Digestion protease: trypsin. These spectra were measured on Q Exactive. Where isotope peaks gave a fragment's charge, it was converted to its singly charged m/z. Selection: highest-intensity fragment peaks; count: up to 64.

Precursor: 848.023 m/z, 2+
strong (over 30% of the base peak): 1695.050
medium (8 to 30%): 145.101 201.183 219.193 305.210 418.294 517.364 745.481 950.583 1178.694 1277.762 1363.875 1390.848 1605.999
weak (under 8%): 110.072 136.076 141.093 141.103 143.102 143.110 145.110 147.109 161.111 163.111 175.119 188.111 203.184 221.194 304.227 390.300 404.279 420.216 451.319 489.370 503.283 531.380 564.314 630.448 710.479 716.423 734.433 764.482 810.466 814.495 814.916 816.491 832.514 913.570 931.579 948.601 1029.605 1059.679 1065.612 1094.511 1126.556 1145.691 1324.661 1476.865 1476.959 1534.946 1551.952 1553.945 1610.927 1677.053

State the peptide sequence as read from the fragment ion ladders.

Taking the precursor at m/z 848.023 with its charge of 2+, we get a neutral mass of 1694.031 Da.

The y ions, taken from the C-terminus, build up from water plus a proton (19.018):
y 764.482: +745.464 = an open gap
y 950.583: +186.101 = perhaps S + V (order unknown)
y 1065.612: +115.029 = D
y 1178.694: +113.082 = L/I
y 1277.762: +99.068 = V
Last y ion to MH+: 417.28 = L/I with the terminal +304.21

b ions in order from the N-terminus, measured from a proton (1.007):
b1 418.294: +417.287 = L/I with the terminal +304.21
b2 517.364: +99.070 = V
b3 630.448: +113.084 = L/I
b4 745.481: +115.033 = D
b5 832.514: +87.033 = S
b6 931.579: +99.065 = V
b7 1363.875: +432.296 = K(+304.21)
b8 1476.959: +113.084 = L/I
b9 1605.999: +129.040 = E
MH+ less water exceeds the last b ion by 71.03, corresponding to A

The peptide in the match is [iTRAQ8plex]-LVLDSVK[iTRAQ8plex]LEA, at 1694.044 Da by calculation. Note that the steps do not separate L from I.

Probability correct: 99%
Labelled peaks: 305.210 is cleaved tag, 390.300 is a1, 418.294 is b1, 489.370 is a2, 517.364 is b2, 630.448 is b3, 734.433 is DSVK[iTRAQ8plex] internal, 745.481 is b4, 764.482 is y4, 814.495 is b5-H2O, 832.514 is b5, 913.570 is b6-H2O, 931.579 is b6, 950.583 is y6, 1065.612 is y7, 1178.694 is y8, 1277.762 is y9, 1363.875 is b7, 1476.959 is b8, 1605.999 is b9, 1695.050 is precursor